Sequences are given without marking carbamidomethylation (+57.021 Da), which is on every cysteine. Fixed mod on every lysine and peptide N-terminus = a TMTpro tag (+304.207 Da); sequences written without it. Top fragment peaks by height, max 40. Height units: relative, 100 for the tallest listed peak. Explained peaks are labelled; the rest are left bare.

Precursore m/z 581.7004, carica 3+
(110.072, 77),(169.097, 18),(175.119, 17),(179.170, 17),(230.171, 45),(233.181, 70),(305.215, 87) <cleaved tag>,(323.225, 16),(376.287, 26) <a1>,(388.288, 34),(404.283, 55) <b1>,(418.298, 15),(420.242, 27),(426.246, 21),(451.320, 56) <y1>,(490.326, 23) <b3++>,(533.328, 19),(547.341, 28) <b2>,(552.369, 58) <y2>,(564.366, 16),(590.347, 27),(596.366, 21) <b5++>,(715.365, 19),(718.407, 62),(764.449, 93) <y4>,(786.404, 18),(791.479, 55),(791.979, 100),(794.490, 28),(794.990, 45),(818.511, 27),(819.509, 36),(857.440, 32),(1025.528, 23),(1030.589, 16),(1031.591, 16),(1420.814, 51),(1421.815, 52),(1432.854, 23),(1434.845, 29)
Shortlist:
- VE(me)KPDTK, probability 90%
PTMs: methylation on E2 | Elemental formula: C60[13C]21H138N12[15N]6O22 | Mass error: +1.9 ppm | Explained intensity: 30% | Bonds covered: 5 of 6 | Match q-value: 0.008 | Source protein: Large ribosomal subunit protein eL6 (RPL6, Q02878) | Precursor neutral mass: 1742.079 Da

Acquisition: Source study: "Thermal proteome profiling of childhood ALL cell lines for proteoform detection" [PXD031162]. Sample from Homo sapiens. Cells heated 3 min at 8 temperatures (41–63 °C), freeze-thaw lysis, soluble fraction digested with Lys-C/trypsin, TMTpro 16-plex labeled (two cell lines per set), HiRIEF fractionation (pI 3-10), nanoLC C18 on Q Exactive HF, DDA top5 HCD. Sample conditions: material: cells; health: childhood B cell precursor acute lymphoblastic leukemia; extract: soluble protein after heat treatment; fraction: 55. Digestion protease: trypsin. Fragmentation by HCD; spectra measured on Q Exactive HF.